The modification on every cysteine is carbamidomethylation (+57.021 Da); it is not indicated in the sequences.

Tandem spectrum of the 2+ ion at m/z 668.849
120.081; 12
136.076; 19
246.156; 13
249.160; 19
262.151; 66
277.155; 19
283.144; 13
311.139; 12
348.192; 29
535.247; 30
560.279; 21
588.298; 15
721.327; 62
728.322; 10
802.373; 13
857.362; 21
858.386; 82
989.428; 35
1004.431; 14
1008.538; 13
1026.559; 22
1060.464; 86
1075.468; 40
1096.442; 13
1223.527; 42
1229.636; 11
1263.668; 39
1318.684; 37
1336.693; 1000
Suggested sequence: unidentified

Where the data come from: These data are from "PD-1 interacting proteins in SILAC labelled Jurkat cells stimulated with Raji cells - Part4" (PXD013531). The sample originates from Homo sapiens. Recorded for this sample: strain: Jurkat T cells with heavy-labelled Raji B cells; material: PD-1-OST affinity-purified complexes from cell lysate; extract: Strep-Tactin affinity purification. The protease here was trypsin. Source instrument: Orbitrap Fusion Lumos. Fragments with a clear isotope pattern were recalculated as singly charged ions.